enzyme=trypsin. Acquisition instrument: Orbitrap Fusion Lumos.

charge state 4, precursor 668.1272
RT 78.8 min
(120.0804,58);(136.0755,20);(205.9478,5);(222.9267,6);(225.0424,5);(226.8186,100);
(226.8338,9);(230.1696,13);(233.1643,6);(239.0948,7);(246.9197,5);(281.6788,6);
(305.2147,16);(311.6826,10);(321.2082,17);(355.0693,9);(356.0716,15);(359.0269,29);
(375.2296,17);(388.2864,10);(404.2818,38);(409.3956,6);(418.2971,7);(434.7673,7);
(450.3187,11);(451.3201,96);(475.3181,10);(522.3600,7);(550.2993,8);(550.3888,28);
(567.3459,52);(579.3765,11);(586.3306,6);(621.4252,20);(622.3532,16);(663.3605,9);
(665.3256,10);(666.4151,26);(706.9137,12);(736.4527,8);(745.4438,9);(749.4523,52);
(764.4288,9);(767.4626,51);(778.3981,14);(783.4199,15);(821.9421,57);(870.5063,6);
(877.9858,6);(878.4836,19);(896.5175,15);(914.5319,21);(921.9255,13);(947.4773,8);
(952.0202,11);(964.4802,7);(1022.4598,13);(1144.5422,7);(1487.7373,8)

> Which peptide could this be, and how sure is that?
[TMTpro]-VYVTFLN[Deamidated]DK[TMTpro]DEDAVK[TMTpro], 0.99

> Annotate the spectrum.
120.0804 (Imm-F), 136.0755 (Imm-Y), 305.2147 (intact tag), 404.2818 (b(1)), 451.3201 (y(1)), 550.3888 (y(2)), 567.3459 (b(2)), 621.4252 (y(3)), 663.3605 (N[Deamidated]DK[TMTpro] internal), 666.4151 (b(3)), 706.9137 (y(7) 2+), 736.4527 (y(4)), 749.4523 (b(4)-H2O), 764.4288 (y(8) 2+), 767.4626 (b(4)), 821.9421 (y(9) 2+), 878.4836 (y(10) 2+), 896.5175 (b(5)-H2O), 914.5319 (b(5)), 952.0202 (y(11) 2+)